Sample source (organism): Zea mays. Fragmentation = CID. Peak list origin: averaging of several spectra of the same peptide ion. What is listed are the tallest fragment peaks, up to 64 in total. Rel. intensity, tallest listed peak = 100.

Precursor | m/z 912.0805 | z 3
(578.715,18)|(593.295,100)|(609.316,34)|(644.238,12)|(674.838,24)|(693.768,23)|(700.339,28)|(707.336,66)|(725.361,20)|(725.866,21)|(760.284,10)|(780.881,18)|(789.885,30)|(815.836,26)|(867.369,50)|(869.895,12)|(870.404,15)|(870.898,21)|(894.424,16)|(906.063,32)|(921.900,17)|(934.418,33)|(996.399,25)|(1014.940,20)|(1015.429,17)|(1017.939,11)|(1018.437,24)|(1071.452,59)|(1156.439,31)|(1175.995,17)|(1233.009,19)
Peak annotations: 578.715 (y9 2+), 593.295 (y5), 609.316 (b12 2+), 674.838 (b13 2+), 693.768 (y11 2+), 700.339 (b7), 707.336 (y6), 725.361 (b14 2+), 725.866 (b14 2+ isotope), 780.881 (b15-H2O 2+), 789.885 (b15 2+), 815.836 (y13 2+), 867.369 (y7), 869.895 (b16 2+), 870.404 (b16 2+ isotope), 870.898 (b16 2+ 2nd isotope), 894.424 (b9), 906.063 (precursor-H2O 3+), 934.418 (b17 2+), 996.399 (y8), 1017.939 (y17 2+), 1018.437 (y17 2+ isotope), 1071.452 (b19 2+), 1156.439 (y9), 1233.009 (y21 2+)
Rank 1: LGVDSEVGHPILMTEC(cam)EC(cam)NPSFSR
Confidence: near certain, 99%
Modifications: carbamidomethylation on C16 and carbamidomethylation on C18; Monoisotopic mass: 2733.2197 Da; Order not fixed by the main ion series: L1-V3, D4-V7, G8-H9, P10-I11, P20-R24